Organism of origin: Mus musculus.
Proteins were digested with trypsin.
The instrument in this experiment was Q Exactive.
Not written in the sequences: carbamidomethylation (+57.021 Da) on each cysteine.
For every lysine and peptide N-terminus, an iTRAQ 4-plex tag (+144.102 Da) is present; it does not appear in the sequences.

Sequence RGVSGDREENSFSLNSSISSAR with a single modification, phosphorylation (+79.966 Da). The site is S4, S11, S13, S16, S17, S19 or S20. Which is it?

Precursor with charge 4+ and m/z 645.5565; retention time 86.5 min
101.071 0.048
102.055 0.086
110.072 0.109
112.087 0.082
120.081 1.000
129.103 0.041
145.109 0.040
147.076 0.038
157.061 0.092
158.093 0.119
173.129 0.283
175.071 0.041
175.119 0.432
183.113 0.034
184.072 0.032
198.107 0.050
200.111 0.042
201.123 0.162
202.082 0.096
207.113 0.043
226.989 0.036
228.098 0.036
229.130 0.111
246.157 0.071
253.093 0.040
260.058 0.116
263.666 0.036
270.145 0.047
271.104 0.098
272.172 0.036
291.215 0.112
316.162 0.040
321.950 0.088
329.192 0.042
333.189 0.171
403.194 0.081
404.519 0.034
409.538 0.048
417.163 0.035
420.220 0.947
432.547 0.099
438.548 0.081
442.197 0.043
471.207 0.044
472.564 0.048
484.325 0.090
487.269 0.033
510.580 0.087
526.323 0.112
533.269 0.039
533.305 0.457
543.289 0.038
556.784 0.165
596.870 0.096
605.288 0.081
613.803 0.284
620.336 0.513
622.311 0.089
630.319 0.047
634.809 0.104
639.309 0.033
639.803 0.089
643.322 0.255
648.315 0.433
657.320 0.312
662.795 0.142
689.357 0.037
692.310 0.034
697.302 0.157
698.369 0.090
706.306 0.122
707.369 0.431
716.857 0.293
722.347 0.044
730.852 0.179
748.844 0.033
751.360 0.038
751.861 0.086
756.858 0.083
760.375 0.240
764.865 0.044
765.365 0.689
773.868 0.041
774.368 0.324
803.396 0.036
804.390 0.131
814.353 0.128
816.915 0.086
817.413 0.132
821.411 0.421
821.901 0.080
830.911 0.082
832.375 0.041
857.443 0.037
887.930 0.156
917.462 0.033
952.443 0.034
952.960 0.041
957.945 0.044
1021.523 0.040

The residue carrying it is S4: RGVS[Phospho]GDREENSFSLNSSISSAR. Evidence: b10³⁺ at 442.197, b10²⁺ at 662.795 and b7 at 952.443. Fits S4. Does not fit S11. b11³⁺ at 471.207, b10²⁺ at 662.795 and b11²⁺ at 706.306 can be matched with the modification on S4, but not with it on S13. Ion(s) b10²⁺ at 662.795, y7 at 707.369 and y8 at 821.411: match for S4, no match for S16.

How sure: high, 99%
Ions assigned: E immonium at 102.055, R-NH3 immonium at 112.087, F immonium at 120.081, intact tag at 145.109, internal SS-CO at 147.076, internal SS-H2O at 157.061, y1-NH3 at 158.093, internal SL-CO at 173.129, internal SS at 175.071, y1 at 175.119, internal SL-H2O at 183.113, internal NS-H2O at 184.072, internal SL at 201.123, internal NS at 202.082, y2-NH3 at 229.130, y2 at 246.157, b4-H3PO4²⁺ at 263.666, y3-NH3 at 316.162, y3 at 333.189, y4-NH3 at 403.194, y4 at 420.220, b10³⁺ at 442.197, b11³⁺ at 471.207, b4-H3PO4 at 526.323, y5 at 533.305, b9-H3PO4²⁺ at 556.784, b10-H3PO4²⁺ at 613.803, y6 at 620.336, b11-H3PO4²⁺ at 657.320, b10²⁺ at 662.795, y7-H2O at 689.357, b11-H2O²⁺ at 697.302, b6-H3PO4 at 698.369, b11²⁺ at 706.306, y7 at 707.369, b12-H3PO4²⁺ at 730.852, b13-H3PO4²⁺ at 774.368, y8-H2O at 803.396, y8-NH3 at 804.390, b13-H2O²⁺ at 814.353, y8 at 821.411, b14-H3PO4²⁺ at 830.911, b15-H3PO4²⁺ at 887.930, y9-NH3 at 917.462, b7 at 952.443, y10 at 1021.523